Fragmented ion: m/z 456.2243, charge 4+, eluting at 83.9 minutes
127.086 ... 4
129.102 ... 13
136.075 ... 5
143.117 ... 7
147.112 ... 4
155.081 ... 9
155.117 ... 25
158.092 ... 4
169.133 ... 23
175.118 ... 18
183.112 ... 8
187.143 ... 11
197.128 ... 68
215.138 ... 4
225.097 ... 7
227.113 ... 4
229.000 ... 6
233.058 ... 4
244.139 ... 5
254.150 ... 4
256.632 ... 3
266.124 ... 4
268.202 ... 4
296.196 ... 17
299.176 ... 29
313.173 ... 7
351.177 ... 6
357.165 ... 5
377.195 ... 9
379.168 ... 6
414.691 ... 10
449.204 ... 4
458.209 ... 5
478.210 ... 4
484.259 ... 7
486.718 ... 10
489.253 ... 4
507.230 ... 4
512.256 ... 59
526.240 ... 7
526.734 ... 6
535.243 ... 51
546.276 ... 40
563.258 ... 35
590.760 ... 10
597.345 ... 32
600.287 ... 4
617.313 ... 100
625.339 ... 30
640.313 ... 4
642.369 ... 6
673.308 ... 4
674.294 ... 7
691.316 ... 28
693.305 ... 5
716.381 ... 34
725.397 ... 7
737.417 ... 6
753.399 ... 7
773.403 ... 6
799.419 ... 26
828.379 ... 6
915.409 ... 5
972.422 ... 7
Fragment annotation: 175.118: y1 +R | 377.195: y3 +MA | 563.258: y5 +GE | 691.316: y6 +Q | 828.379: y7 +H | 414.691: y7 2+ | 915.409: y8 +S | 458.209: y8 2+ | 972.422: y9 +G | 486.718: y9 2+ | 535.243: y10 2+ +P | 357.165: y10 3+ | 244.139: b2 +SR | 512.256: b6 | 256.632: b6 2+ | 625.339: b7 +L | 313.173: b7 2+ | 753.399: b8 +Q | 526.240: b16 3+ | 158.092: y1-NH3 | 673.308: y6-H2O | 674.294: y6-NH3 | 449.204: y8-H2O 2+ | 526.734: y10-NH3 2+ | 590.760: y11-NH3 2+ | 227.113: b2-NH3 | 484.259: a6 | 597.345: a7 | 379.168: internal PGSH | 507.230: internal PGSHQ
Candidate peptides:
#1 SRGPGGLQPGSHQGEMAR (almost certain, 99%)
Chemical formula: C73H120N28O25S; Precursor error: -1.1 ppm; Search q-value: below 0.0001; Protein's organism: Macaca mulatta; Neutral mass: 1820.868 Da; Residues the ladder does not order: S1-R2, G3-G6, G14-E15

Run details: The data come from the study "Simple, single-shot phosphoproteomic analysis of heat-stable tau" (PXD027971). Species in the dataset: Macaca mulatta and Rattus norvegicus. Protein cleavage by trypsin. Source instrument: Q Exactive.